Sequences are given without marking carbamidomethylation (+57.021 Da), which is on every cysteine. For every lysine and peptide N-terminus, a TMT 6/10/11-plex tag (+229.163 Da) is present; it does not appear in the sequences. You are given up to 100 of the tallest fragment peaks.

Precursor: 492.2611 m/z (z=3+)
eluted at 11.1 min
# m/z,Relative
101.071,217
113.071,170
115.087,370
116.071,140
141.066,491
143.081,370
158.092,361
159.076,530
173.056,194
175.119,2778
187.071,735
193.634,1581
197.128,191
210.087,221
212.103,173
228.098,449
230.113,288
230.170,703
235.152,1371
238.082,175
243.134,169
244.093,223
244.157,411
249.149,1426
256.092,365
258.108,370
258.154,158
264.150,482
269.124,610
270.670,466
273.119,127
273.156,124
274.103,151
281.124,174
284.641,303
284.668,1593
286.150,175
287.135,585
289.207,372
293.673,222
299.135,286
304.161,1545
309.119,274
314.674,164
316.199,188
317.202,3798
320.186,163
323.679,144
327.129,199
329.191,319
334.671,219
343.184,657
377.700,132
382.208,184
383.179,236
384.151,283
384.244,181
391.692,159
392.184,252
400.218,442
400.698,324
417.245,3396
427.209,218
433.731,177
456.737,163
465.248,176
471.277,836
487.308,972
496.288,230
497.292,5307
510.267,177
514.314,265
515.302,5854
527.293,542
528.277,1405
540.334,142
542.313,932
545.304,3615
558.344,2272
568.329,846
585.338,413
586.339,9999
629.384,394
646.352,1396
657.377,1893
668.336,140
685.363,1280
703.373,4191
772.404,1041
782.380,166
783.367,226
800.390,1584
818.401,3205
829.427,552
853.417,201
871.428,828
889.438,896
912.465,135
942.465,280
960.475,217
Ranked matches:
  SPTAADGTQLER, 0.99
PTMs: only the fixed ones | Formula: C58[13C]4H104N17[15N]O23 | Theoretical neutral mass: 1473.7626 Da | Precursor mass error: -0.8 ppm | Neutral mass: 1473.761 Da | Residues whose order the peaks leave open: P2-T3
Labelled peaks: 175.119 [y1] | 304.161 [y2] | 417.245 [y3] | 545.304 [y4] | 273.156 [y4²⁺] | 646.352 [y5] | 323.679 [y5²⁺] | 703.373 [y6] | 818.401 [y7] | 889.438 [y8] | 960.475 [y9] | 317.202 [b1] | 515.302 [b3] | 586.339 [b4] | 657.377 [b5] | 772.404 [b6] | 829.427 [b7] | 158.092 [y1-NH3] | 286.150 [y2-H2O] | 287.135 [y2-NH3] | 400.218 [y3-NH3] | 527.293 [y4-H2O] | 528.277 [y4-NH3] | 264.150 [y4-H2O²⁺] | 314.674 [y5-H2O²⁺] | 685.363 [y6-H2O] | 343.184 [y6-H2O²⁺] | 800.390 [y7-H2O] | 400.698 [y7-H2O²⁺] | 871.428 [y8-H2O] | 942.465 [y9-H2O] | 497.292 [b3-H2O] | 568.329 [b4-H2O] | 912.465 [b8-H2O] | 289.207 [a1] | 487.308 [a3] | 558.344 [a4] | 629.384 [a5] | 115.087 [int. AA-CO] | 141.066 [int. GT-H2O] | 143.081 [int. AA] | 159.076 [int. GT] | 173.056 [int. DG] | 187.071 [int. AD] | 212.103 [int. TQ-H2O] | 230.113 [int. TQ] | 243.134 [int. LE] | 244.093 [int. ADG] | 256.092 [int. DGT-H2O] | 258.108 [int. AAD] | 274.103 [int. DGT] | 101.071 [immonium Q] | 230.170 [intact tag]

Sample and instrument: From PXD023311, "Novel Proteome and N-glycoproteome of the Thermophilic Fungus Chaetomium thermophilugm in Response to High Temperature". Sample source (organism): Thermochaetoides thermophila. Recorded for this sample: strain: CGMCC 3.17990; material: mycelium; medium: CCM medium; time: 3 days growth; temperature: 30, 50 and 55 °C mixed in one TMT set; fraction: 4. Protein cleavage by trypsin. Run on Q Exactive Plus, fragmented with HCD.